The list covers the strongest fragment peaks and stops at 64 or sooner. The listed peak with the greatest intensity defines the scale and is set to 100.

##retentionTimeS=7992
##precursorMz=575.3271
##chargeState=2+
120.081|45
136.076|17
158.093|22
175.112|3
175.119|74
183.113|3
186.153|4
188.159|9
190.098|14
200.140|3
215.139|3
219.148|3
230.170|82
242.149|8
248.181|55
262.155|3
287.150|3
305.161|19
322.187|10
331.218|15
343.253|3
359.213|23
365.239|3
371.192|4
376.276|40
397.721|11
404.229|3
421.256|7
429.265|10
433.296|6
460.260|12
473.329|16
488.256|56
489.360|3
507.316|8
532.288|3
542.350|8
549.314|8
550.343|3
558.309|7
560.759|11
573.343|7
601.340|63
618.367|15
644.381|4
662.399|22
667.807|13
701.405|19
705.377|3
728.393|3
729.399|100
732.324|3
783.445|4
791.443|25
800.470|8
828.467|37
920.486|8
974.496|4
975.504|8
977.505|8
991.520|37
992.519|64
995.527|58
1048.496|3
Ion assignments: 175.119 [y1], 322.187 [y2], 421.256 [y3], 549.314 [y4], 662.399 [y5], 791.443 [y6], 359.213 [b1], 488.256 [b2], 601.340 [b3], 729.399 [b4], 828.467 [b5], 158.093 [y1-NH3], 305.161 [y2-NH3], 404.229 [y3-NH3], 532.288 [y4-NH3], 331.218 [a1], 460.260 [a2], 573.343 [a3], 701.405 [a4], 800.470 [a5], 242.149 [int. LQ], 371.192 [int. ELQ], 120.081 [Imm-F], 230.170 [cleaved tag]
Suggested sequence: (+229.16)-EELQVFR
Reliability: high, 99%
Also possible: -
PTMs: a TMT 6/10/11-plex tag on the N-terminus
Elemental formula: C49[13C]4H85N12[15N]O15
Calculated mass: 1148.6393 Da
Mass error: +0.3 ppm
Intensity explained: 58%
Bond coverage: 6 of 6
Source protein: pre-mRNA 3' end processing protein WDR33 (WDR33, Q9C0J8)

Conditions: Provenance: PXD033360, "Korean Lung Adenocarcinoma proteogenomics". Derived from Homo sapiens. Sample details: material: lung tissue; clinical group: never-smoker lung adenocarcinoma without EGFR or ALK alteration; extract: tryptic peptides, high-pH reversed-phase fraction, global proteome; fraction: 7. Cleavage enzyme: trypsin. The mass spectrometer used was Q Exactive, with HCD as the fragmentation method.